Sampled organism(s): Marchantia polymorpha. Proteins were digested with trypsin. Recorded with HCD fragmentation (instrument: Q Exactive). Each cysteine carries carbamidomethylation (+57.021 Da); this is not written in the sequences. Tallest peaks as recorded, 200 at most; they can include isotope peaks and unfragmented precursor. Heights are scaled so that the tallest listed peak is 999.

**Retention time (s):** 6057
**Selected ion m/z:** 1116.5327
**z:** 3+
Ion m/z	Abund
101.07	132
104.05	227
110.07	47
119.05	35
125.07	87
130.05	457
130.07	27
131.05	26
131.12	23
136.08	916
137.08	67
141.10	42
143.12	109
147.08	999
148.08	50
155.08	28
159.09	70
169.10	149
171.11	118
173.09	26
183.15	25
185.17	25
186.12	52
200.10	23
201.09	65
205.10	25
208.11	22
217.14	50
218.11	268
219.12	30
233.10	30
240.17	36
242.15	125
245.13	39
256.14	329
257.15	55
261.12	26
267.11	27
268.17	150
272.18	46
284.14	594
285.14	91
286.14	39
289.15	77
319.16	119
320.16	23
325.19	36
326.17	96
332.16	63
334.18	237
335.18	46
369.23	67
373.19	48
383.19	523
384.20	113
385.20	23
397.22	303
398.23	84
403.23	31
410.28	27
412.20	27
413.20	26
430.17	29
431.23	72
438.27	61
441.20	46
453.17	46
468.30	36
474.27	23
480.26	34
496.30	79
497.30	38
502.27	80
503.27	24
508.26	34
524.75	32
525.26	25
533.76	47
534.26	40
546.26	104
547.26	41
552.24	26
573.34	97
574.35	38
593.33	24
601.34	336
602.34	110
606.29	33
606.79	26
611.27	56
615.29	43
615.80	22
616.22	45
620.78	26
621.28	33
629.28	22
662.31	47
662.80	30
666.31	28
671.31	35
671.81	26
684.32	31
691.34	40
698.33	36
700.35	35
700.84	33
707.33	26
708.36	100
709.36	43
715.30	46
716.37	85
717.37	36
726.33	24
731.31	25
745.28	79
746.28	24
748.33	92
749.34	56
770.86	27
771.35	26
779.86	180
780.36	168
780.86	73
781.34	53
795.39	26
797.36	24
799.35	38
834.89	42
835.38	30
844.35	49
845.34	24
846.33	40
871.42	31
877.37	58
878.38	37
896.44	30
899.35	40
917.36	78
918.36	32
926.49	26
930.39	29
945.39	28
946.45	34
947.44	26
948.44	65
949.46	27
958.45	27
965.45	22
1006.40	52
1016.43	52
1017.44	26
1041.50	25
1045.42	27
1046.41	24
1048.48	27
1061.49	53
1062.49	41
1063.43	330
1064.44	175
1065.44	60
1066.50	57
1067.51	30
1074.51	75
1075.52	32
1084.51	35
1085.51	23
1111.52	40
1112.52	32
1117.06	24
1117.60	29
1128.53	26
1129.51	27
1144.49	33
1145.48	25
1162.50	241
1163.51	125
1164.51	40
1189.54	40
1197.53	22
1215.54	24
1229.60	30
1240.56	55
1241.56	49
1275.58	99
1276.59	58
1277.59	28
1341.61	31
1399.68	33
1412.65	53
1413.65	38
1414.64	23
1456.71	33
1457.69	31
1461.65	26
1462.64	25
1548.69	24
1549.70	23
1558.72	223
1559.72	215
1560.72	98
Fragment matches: 101.07 [immonium Q], 104.05 [immonium M], 110.07 [immonium H], 130.05 [y(1)-NH3+], 131.05 [y(1)-NH3+ 13C], 136.08 [immonium Y], 137.08 [immonium Y 13C], 141.10 [internal PA-CO], 143.12 [a(2)+], 147.08 [y(1)+], 148.08 [y(1)+ 13C], 155.08 [internal TA-H2O], 159.09 [immonium W], 169.10 [internal PA], 171.11 [b(2)+], 173.09 [internal TA], 200.10 [y(2)-H2O+], 201.09 [y(2)-NH3+], 205.10 [internal TM-CO], 217.14 [internal ML-CO], 218.11 [y(2)+], 219.12 [y(2)+ 13C], 233.10 [internal TM], 242.15 [internal LQ], 245.13 [internal ML], 256.14 [internal PW-CO], 257.15 [internal PW-CO 13C], 261.12 [internal YP], 267.11 [internal EH], 268.17 [internal PAV], 284.14 [internal PW], 285.14 [internal PW 13C], 286.14 [internal AVD], 319.16 [y(3)+], 320.16 [y(3)+ 13C], 326.17 [internal DPL], 332.16 [internal YPA], 334.18 [b(3)+], 335.18 [b(3)+ 13C], 373.19 [internal MLQ], 383.19 [internal PAVD], 384.20 [internal PAVD 13C], 385.20 [internal PAVD 13C2], 397.22 [internal PWI], 398.23 [internal PWI 13C], 403.23 [a(4)+], 412.20 [internal QPW], 413.20 [internal PLDS], 430.17 [internal EHY], 431.23 [b(4)+], 441.20 [internal DPLD], 453.17 [internal GEEH], 474.27 [a(5)+], 502.27 [b(5)+], 503.27 [b(5)+ 13C], 573.34 [a(6)+], 574.35 [a(6)+ 13C], 593.33 [internal PAVDPL], 601.34 [b(6)+], 602.34 [b(6)+ 13C], 611.27 [y(5)+], 716.37 [b(7)+], 717.37 [b(7)+ 13C], 748.33 [y(6)+], 749.34 [y(6)+ 13C], 770.86 [y(13)-H2O++], 779.86 [y(13)++], 780.36 [y(13)++ 13C], 780.86 [y(13)++ 13C2], 834.89 [y(14)-H2O++], 835.38 [y(14)-NH3++], 877.37 [y(7)+], 878.38 [y(7)+ 13C], 926.49 [b(9)+], 1006.40 [y(8)+], 1045.42 [y(9)-H2O+], 1063.43 [y(9)+], 1064.44 [y(9)+ 13C], 1065.44 [y(9)+ 13C2], 1144.49 [y(10)-H2O+], 1145.48 [y(10)-NH3+], 1162.50 [y(10)+], 1163.51 [y(10)+ 13C], 1164.51 [y(10)+ 13C2], 1229.60 [b(12)+], 1275.58 [y(11)+], 1276.59 [y(11)+ 13C], 1277.59 [y(11)+ 13C2], 1399.68 [b(14)-H2O+], 1558.72 [y(13)+], 1559.72 [y(13)+ 13C], 1560.72 [y(13)+ 13C2]
Potential peptides:
- GIYPAVDPLDSTSTMLQPWIVGEEHYETAQ, firm
Calculated mass: 3346.5704 Da
Mass error: +1.8 ppm
Cleavages seen: 19 of 29
Protein match: ATP synthase subunit beta, chloroplastic (atpB, P06284)
Location: 358-387